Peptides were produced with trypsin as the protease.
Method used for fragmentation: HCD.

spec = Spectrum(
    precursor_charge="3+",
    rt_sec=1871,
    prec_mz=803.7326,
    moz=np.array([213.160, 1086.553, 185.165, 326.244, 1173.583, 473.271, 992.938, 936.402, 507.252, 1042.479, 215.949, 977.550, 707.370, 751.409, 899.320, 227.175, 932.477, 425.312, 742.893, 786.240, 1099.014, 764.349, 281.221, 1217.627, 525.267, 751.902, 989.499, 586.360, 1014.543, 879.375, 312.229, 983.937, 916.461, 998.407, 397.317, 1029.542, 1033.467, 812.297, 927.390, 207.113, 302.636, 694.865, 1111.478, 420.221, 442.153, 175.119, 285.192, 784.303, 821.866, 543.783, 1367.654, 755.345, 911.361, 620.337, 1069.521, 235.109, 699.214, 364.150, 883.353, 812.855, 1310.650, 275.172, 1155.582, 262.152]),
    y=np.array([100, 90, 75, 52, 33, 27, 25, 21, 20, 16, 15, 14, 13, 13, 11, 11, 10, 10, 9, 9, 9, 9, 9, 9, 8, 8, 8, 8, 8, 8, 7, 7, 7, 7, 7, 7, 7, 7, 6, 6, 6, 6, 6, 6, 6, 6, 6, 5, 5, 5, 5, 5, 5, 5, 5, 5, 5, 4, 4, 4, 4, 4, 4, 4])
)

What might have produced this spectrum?
VLLVLNDDC(cam)GHSPGPQSISSASR
Confidence in the match: confident
Lower-ranked matches: none found

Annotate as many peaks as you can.
y1 (175.119), a2 (185.165), b2 (213.160), int. LL (227.175), y2 (262.152), b3 (326.244), a4 (397.317), y4 (420.221), b4 (425.312), int. C(cam)GHS (442.153), y5 (507.252), y11++ (543.783), y6 (620.337), y7 (707.370), y15-H2O++ (755.345), y15++ (764.349), y16-H2O++ (812.855), y16++ (821.866), y17++ (879.375), y18-H2O++ (927.390), y9 (932.477), y18++ (936.402), y19-H2O++ (983.937), y10 (989.499), y19++ (992.938), y20-H2O++ (1033.467), y20++ (1042.479), y11-NH3 (1069.521), y11 (1086.553), y21++ (1099.014), y12 (1173.583), y13 (1310.650), y14 (1367.654)

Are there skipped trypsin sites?
Zero.

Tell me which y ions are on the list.
y1, y2, y4, y5, y6, y7, y9, y10, y11, y12, y13, y14, y15, y16, y17, y18, y19, y20 and y21.

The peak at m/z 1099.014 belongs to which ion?
That's y21++ at m/z 1099.014, in other words the last 21 residues (LVLNDDCGHSPGPQSISSASR), charge 2+.

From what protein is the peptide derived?
Biotin protein ligase (EmuJ_000518400, A0A077RG44), residues 113 to 135; the same sequence is also encoded elsewhere (other genes: 1).